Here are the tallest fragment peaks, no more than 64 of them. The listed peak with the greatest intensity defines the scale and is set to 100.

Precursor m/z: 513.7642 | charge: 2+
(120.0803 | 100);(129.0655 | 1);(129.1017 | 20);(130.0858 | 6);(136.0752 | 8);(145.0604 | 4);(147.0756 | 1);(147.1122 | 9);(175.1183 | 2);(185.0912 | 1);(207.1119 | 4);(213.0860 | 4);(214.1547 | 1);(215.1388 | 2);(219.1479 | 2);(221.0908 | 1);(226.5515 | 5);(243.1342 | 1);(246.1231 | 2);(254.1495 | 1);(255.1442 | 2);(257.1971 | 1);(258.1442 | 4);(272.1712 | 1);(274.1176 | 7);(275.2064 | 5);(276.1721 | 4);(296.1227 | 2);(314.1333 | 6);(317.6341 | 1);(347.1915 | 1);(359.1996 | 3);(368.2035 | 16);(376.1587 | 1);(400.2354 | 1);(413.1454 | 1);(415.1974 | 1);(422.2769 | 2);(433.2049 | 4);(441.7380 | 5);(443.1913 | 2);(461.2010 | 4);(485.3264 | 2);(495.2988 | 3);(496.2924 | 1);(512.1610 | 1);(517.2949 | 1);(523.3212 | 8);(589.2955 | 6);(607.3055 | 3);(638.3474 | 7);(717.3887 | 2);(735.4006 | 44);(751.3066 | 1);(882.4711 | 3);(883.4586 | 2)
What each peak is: 147.1122 = y1 +K, 275.2064 = y2 +K, 422.2769 = y3 +F, 523.3212 = y4 +T, 638.3474 = y5 +D, 735.4006 = y6 +P, 368.2035 = y6++, 882.4711 = y7 +F, 441.7380 = y7++, 145.0604 = b2 +GS, 129.1017 = y1-H2O, 130.0858 = y1-NH3, 257.1971 = y2-H2O, 717.3887 = y6-H2O, 359.1996 = y6-H2O++, 274.1176 = b3-H2O, 185.0912 = PD-CO internal, 213.0860 = PD internal, 276.1721 = FK internal, 296.1227 = PDT-H2O internal, 314.1333 = PDT internal, 461.2010 = FPDT internal, 589.2955 = PDTFK internal, 120.0803 = immonium F
Candidates:
* GSFPDTFKK, probability 0.99
Modifications: none; Matched intensity: 80%; Bonds covered: 7 of 8; Protein match: Carbohydrate ABC transporter substrate-binding protein, CUT1 family (Ferpe_1601, H9UDR7); Residues: 268-276; Taxon: Fervidobacterium pennivorans; Order taken from the database: G1-S2

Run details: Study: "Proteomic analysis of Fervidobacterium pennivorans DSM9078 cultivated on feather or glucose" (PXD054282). The origin of the sample is Fervidobacterium pennivorans DSM 9078. Recorded for this sample: strain: DSM 9078; genome: CP003260. Digest: trypsin. MS instrument: Orbitrap Exploris 480.